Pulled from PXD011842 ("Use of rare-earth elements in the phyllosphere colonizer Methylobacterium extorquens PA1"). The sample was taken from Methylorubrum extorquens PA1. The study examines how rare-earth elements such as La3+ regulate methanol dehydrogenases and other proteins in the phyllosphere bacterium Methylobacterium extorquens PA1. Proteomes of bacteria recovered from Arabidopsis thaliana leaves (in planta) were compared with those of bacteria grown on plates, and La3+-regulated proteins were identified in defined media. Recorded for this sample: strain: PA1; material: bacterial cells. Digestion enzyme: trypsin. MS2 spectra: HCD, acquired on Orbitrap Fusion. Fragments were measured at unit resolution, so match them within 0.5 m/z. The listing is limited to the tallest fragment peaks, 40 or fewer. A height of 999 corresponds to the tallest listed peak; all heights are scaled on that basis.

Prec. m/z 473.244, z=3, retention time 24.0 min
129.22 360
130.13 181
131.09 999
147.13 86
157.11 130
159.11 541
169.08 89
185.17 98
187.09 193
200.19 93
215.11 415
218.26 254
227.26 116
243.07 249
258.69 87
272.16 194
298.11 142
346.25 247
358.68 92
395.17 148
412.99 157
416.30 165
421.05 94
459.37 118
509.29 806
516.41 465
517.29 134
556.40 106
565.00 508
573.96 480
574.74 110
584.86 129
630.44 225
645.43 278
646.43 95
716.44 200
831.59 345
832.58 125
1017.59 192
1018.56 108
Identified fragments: 147.13 = y1; 218.26 = y2; 346.25 = y3; 459.37 = y4; 516.41 = y5; 258.69 = y5++; 645.43 = y6; 716.44 = y7; 358.68 = y7++; 831.59 = y8; 416.30 = y8++; 1017.59 = y10; 509.29 = y10++; 573.96 = y11++; 630.44 = y12++; 159.11 = b2; 272.16 = b3; 129.22 = y1-H2O; 200.19 = y2-H2O; 565.00 = y11-H2O++; 131.09 = a2; 517.29 = y5 isotope; 646.43 = y6 isotope; 832.58 = y8 isotope; 1018.56 = y10 isotope
Top hit: SALEGEDAEGIKAK
How sure: confident, 99%
Modifications: none
Intensity explained: 75%
Backbone bonds with an ion: 11 of 13
Neutral mass: 1416.710 Da